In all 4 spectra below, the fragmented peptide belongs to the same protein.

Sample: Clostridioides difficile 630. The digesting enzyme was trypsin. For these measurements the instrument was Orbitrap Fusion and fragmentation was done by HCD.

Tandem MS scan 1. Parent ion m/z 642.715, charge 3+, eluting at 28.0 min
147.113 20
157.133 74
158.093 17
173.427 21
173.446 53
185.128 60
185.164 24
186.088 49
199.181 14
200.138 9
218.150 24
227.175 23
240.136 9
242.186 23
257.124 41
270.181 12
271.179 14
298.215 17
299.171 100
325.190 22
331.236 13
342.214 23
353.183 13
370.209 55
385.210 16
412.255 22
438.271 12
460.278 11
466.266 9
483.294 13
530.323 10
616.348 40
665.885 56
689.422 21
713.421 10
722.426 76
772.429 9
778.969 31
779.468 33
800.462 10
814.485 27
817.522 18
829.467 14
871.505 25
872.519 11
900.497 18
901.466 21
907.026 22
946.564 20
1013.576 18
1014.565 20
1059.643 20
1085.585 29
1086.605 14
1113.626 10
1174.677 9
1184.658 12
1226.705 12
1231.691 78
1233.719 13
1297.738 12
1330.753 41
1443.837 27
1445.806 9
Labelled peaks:
* 147.113 = y1+ +K
* 218.150 = y2+ +A
* 331.236 = y3+ +I
* 460.278 = y4+ +E
* 689.422 = y6+ +TK
* 817.522 = y7+ +K
* 946.564 = y8+ +E
* 1059.643 = y9+ +I
* 530.323 = y9++
* 1174.677 = y10+ +D
* 1231.691 = y11+ +G
* 616.348 = y11++
* 1330.753 = y12+ +V
* 665.885 = y12++
* 1443.837 = y13+ +L
* 722.426 = y13++
* 778.969 = y14++ +I
* 814.485 = y15++ +A
* 871.505 = y16++ +N
* 907.026 = y17++ +A
* 185.128 = b2+ +IA
* 299.171 = b3+ +N
* 370.209 = b4+ +A
* 483.294 = b5+ +I
* 200.138 = y2-H2O+
* 713.421 = y13-H2O++
* 353.183 = b4-NH3+
* 466.266 = b5-NH3+
* 157.133 = a2+
* 271.179 = a3+
* 342.214 = a4+
* 158.093 = int. AN-CO
* 186.088 = int. AN
* 199.181 = int. IL-CO
* 227.175 = int. IL
* 257.124 = int. ANA
* 270.181 = int. LVG
* 298.215 = int. AIL
* 385.210 = int. LVGD
* 412.255 = int. NAIL
* 779.468 = y14++ isotope
Likeliest peptide: IANAILVGDIEKTKEIAK
Confidence: 99%

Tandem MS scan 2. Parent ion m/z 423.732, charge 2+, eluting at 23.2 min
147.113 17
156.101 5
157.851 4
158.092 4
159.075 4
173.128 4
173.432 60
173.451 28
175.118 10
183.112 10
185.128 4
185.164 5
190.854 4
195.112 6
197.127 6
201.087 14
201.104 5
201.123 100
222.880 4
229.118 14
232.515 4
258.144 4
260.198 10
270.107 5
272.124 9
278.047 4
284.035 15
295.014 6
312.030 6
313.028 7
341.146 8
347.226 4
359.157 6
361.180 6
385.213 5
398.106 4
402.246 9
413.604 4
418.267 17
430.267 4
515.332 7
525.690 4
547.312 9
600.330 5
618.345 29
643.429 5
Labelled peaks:
* 147.113 = y1+ +K
* 260.198 = y2+ +L
* 347.226 = y3+ +S
* 418.267 = y4+ +A
* 547.312 = y5+ +E
* 618.345 = y6+ +A
* 229.118 = b2+ +DL
* 600.330 = y6-H2O+
* 201.123 = a2+
* 159.075 = int. AS
* 185.128 = int. LA
* 201.087 = int. AE
* 272.124 = int. AEA
* 359.157 = int. AEAS
Likeliest peptide: DLAEASLK
Confidence: 99%

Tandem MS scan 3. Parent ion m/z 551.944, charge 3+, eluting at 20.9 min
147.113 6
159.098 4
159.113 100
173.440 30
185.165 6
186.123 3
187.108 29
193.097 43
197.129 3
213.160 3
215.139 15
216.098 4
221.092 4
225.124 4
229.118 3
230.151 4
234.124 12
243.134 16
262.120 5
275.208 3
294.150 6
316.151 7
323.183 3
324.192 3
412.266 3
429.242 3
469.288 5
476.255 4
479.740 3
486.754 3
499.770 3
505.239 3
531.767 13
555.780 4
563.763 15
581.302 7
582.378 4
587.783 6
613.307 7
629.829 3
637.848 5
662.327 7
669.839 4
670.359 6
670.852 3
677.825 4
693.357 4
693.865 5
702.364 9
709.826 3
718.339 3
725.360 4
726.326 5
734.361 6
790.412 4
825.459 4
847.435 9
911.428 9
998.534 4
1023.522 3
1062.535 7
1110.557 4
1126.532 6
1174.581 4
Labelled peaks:
* 147.113 = y1+ +K
* 294.150 = y2+ +M(+15.99)
* 726.326 = y6+
* 911.428 = y8+ +GK
* 1126.532 = y10+ +SQ
* 563.763 = y10++
* 613.307 = y11++ +V
* 669.839 = y12++ +L
* 734.361 = y13++ +E
* 187.108 = b2+ +SV
* 316.151 = b3+ +E
* 429.242 = b4+ +L
* 230.151 = y2-CH4SO+
* 476.255 = y4-CH4SO+
* 262.120 = y4-NH3++
* 790.412 = y7-CH4SO+
* 847.435 = y8-CH4SO+
* 531.767 = y10-CH4SO++
* 581.302 = y11-CH4SO++
* 702.364 = y13-CH4SO++
* 725.360 = y13-H2O++
* 159.113 = a2+
* 185.165 = int. LV-CO
* 186.123 = int. GK
* 213.160 = int. LV
* 215.139 = int. EL-CO
* 216.098 = int. SQ
* 225.124 = int. EL-H2O
* 229.118 = int. VE
* 243.134 = int. EL
Likeliest peptide: SVELVSQGKADM(+15.99)VM(+15.99)K
Confidence: 99%

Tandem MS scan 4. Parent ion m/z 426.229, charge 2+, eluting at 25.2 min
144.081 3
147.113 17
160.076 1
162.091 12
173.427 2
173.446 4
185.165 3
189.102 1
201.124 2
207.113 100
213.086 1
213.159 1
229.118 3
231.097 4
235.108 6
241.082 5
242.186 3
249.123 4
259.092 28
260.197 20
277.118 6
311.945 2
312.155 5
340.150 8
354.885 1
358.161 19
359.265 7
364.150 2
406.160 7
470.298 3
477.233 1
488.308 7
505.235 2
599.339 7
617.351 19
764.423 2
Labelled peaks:
* 147.113 = y1+ +K
* 260.197 = y2+ +I
* 359.265 = y3+ +V
* 488.308 = y4+ +E
* 617.351 = y5+ +E
* 764.423 = y6+ +F
* 235.108 = b2+ +SF
* 364.150 = b3+ +E
* 242.186 = y2-H2O+
* 470.298 = y4-H2O+
* 599.339 = y5-H2O+
* 207.113 = a2+
* 185.165 = int. VI-CO
* 201.124 = int. EV-CO
* 213.159 = int. VI
* 229.118 = int. EV
* 231.097 = int. EE-CO
* 241.082 = int. EE-H2O
* 249.123 = int. FE-CO
* 259.092 = int. EE
* 277.118 = int. FE
* 340.150 = int. EEV-H2O
* 358.161 = int. EEV
* 406.160 = int. FEE
Likeliest peptide: SFEEVIK
Confidence: 99%

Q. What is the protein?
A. Phosphate butyryltransferase (ptb, Q18CK4).

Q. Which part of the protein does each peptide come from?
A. SFEEVIK (3-9), IANAILVGDIEKTKEIAK (41-58), DLAEASLK (74-81), SVELVSQGKADMVMK (82-96).

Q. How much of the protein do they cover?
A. They account for 48 of the protein's 300 residues (16%).